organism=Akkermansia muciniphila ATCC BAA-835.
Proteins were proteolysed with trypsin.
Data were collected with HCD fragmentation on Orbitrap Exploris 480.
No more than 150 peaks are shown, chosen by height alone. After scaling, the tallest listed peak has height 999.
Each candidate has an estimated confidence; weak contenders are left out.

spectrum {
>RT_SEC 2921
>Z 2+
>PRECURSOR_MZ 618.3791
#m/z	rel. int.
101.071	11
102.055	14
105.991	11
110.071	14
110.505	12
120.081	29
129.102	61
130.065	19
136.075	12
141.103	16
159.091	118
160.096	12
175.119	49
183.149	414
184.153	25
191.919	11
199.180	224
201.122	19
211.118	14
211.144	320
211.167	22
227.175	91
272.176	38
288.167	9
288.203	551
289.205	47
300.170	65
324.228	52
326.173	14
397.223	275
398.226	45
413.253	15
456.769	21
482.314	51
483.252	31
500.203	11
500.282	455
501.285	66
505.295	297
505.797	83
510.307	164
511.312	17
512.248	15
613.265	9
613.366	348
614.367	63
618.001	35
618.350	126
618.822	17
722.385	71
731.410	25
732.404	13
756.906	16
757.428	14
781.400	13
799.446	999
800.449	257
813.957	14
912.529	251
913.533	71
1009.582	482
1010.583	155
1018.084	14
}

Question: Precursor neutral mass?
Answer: 1234.744 Da; that is (m/z − 1.00728) times 2.

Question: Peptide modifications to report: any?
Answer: Modifications to report: none.

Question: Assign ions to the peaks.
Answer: y1 175.119; y2 288.203; y4 500.282; y5 613.366; y6 799.446; y7 912.529; y7++ 456.769; y8 1009.582; y8++ 505.295; b2 227.175; b3 324.228; y4-NH3 483.252; a2 199.180; internal LP-CO 183.149; internal LP 211.144; internal LW-CO 272.176; internal LW 300.170; internal LPD 326.173; internal PLW 397.223; internal LWL 413.253; internal LPLW 510.307; internal WLPD 512.248; internal PLWLPD 722.385; imm. W 159.091; imm. W isotope 160.096; internal LP-CO isotope 184.153; y2 isotope 289.205; internal PLW isotope 398.226; y4 isotope 501.285; y8++ isotope 505.797; internal LPLW isotope 511.312; y5 isotope 614.367; y6 isotope 800.449; y7 isotope 913.533; y8 isotope 1010.583

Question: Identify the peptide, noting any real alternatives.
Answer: LLPLWLPDIR
Reliability: 99%

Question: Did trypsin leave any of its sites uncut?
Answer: There are none.